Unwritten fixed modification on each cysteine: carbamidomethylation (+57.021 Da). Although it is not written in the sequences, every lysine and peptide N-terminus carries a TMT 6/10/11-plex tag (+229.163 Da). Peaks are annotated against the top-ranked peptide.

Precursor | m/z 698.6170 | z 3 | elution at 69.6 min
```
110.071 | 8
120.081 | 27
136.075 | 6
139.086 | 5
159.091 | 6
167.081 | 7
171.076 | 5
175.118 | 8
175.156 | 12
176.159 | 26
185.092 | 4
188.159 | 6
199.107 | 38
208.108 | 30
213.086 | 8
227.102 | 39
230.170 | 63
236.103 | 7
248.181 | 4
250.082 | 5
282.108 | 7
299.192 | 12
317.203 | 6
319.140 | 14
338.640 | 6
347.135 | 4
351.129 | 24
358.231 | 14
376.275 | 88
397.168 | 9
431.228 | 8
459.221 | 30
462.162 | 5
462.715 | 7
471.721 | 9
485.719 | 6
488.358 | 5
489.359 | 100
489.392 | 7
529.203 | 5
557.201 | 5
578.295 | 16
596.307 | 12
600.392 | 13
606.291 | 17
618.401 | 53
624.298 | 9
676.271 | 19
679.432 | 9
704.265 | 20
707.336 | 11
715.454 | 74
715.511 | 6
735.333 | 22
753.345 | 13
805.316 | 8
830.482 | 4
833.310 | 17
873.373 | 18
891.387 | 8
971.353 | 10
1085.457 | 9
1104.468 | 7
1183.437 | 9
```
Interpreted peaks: y1 at 376.28; y2 at 489.36; y3 at 618.40; y4 at 715.45; y4++ at 358.23; y5 at 830.48; b1 at 397.17; b2 at 557.20; b3 at 704.27; b4 at 833.31; y3-H2O at 600.39; b2-H3PO4 at 459.22; b3-H3PO4 at 606.29; b4-H3PO4 at 735.33; a2 at 529.20; a3 at 676.27; a4 at 805.32; int. PD-CO at 185.09; int. PE-CO at 199.11; int. PD at 213.09; int. PE at 227.10; imm(F) at 120.08; whole tag at 230.17
Best hit: S(ph)CFES(ph)S(ph)PDPELK (near certain)
Modifications: phosphorylation on S1, phosphorylation on S5 and phosphorylation on S6 | Mass error: +0.9 ppm | Intensity explained: 64% | Protein: Serine/arginine repetitive matrix protein 2 (SRRM2, Q9UQ35) | Location: 871-882 | Taxon: Homo sapiens | Neutral mass: 2092.829 Da | Order taken from the database: S5-P7

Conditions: Species sampled: Homo sapiens. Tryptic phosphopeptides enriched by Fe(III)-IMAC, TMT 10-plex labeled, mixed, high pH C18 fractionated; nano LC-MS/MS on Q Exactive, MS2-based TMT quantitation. The sample: material: biliary tract cancer cells; strain: KKU-100; time: 30 min; extract: Fe(III)-IMAC phosphopeptide enrichment. Peptides were generated by digestion with trypsin. Spectrometer: Q Exactive.